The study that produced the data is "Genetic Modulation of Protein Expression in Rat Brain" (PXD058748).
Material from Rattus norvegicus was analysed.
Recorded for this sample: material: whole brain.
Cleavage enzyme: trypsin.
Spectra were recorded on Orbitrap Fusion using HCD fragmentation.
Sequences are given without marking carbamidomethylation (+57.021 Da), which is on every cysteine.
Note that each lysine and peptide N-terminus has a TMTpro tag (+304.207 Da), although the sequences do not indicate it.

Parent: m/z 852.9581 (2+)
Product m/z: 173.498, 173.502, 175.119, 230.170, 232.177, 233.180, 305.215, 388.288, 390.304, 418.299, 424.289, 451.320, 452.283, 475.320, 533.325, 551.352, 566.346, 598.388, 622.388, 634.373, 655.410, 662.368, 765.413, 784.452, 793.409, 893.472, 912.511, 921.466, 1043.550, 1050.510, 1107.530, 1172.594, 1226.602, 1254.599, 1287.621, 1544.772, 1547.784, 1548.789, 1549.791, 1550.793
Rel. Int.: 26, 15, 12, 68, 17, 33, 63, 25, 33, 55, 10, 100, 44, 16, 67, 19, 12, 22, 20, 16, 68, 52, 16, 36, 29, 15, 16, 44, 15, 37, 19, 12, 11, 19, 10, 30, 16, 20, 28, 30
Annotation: 451.320 (y(1) +K), 598.388 (y(2) +F), 655.410 (y(3) +G), 784.452 (y(4) +E), 912.511 (y(5) +Q), 1043.550 (y(6) +M), 1172.594 (y(7) +E), 1287.621 (y(8) +D), 418.299 (b(1) +L), 533.325 (b(2) +D), 662.368 (b(3) +E), 793.409 (b(4) +M), 921.466 (b(5) +Q), 1050.510 (b(6) +E), 1107.530 (b(7) +G), 1254.599 (b(8) +F), 390.304 (a(1)), 634.373 (a(3)), 765.413 (a(4)), 893.472 (a(5)), 1226.602 (a(8)), 305.215 (tag ion)
Rank 1: LDEMQEGFK
Confidence in the match: confident, 99%
Precursor error: -1.9 ppm | Explained intensity: 63% | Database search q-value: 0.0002 | From protein: PTB domain-containing engulfment adapter protein 1 (Gulp1, Q5PQS4) | Position in protein: 277-285 | Organism: Rattus norvegicus